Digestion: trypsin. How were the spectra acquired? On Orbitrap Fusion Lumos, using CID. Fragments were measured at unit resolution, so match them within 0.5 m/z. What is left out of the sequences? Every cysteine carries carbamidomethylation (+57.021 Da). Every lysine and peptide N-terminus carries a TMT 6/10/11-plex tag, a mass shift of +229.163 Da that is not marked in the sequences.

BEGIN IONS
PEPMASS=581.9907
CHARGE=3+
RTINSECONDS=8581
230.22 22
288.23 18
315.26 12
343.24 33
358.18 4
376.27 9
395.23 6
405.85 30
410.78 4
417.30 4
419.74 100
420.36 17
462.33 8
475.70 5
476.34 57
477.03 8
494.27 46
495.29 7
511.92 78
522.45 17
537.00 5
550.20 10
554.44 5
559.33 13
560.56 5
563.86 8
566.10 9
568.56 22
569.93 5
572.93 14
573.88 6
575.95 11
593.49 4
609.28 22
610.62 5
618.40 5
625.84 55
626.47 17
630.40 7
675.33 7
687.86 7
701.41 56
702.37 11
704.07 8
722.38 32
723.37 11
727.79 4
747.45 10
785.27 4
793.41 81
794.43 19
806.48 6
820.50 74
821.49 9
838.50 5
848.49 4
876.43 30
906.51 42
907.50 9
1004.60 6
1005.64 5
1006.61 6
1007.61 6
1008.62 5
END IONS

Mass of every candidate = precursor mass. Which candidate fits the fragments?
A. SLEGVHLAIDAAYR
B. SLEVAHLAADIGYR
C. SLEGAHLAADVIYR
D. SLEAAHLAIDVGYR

Selected: D, SLEAAHLAIDVGYR. In terms of matched b and y ions, the counts are 4 for A, 7 for B, 7 for C and 20 for D.

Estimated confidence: 99%
Interpreted peaks:
y3 395.23
b6++ 419.74
b7++ 476.34
y4 494.27
y4 13C 495.29
b8++ 511.92
y9++ 522.45
b3 559.33
b9++ 568.56
p-H2O+++ 575.95
y11++ 593.49
y5 609.28
b10++ 625.84
b4 630.40
b11++ 675.33
b5 701.41
b5 13C 702.37
b12++ 704.07
y6 722.38
y6 13C 723.37
y7 793.41
y7 13C 794.43
b6 838.50
y8 906.51
y8 13C 907.50
b8-H2O 1004.60
b8-H2O 13C 1005.64